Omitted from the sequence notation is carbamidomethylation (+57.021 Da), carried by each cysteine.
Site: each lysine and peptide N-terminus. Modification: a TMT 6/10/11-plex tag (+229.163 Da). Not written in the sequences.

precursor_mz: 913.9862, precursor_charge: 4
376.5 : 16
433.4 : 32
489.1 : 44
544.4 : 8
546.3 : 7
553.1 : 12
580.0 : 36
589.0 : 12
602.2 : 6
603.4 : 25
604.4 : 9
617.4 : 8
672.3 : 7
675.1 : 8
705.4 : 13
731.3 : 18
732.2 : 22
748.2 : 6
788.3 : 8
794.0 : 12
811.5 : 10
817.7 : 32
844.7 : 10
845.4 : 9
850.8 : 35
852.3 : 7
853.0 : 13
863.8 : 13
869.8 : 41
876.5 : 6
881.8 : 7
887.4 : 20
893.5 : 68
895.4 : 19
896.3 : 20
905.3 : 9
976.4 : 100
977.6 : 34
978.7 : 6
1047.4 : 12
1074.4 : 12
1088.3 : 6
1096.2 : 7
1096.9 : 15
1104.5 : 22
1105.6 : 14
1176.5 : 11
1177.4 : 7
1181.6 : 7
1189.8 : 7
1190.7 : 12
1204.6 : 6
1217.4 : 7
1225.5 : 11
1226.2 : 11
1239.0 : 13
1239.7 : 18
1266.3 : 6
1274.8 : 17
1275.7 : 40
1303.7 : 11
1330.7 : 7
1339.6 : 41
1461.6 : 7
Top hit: SAFGISIASIGDINQDGFQDIAVGAPFEGLGK - highly likely, 90%
Modified residues: only the fixed ones
Monoisotopic mass: 3651.9190 Da
Error: -0.9 ppm
Share of listed intensity explained: 45%
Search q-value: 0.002
Precursor neutral mass: 3651.916 Da
Labelled peaks:
976.4: y7 or b8
489.1: y7++ or b8++
1339.6: y24++ or b25++
433.4: y2
603.4: y4
1104.5: y9
732.2: y5
887.4: b7-H2O
1274.8: y11
1096.9: y19++
1105.6: y9 13C
1239.0: y22++
705.4: b5
553.1: y9++
1047.4: y8
1176.5: b10
1225.5: b22++
1303.7: b24++
905.3: b7
604.4: y4 13C
617.4: b11++
1177.4: b10 13C
1461.6: b13
546.3: y3
602.2: y10++
1266.3: b23-H2O++

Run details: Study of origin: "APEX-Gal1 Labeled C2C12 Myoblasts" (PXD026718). The sample was sourced from Mus musculus. Conditions of this sample: strain: C2C12; material: myoblast cells; treatment: APEX-galectin-1 proximity labeling; extract: streptavidin enrichment of biotinylated proteins. Proteins were proteolysed with trypsin. The instrument was Orbitrap Fusion, and the fragmentation method was CID. Fragments were measured at unit resolution, so match them within 0.5 m/z.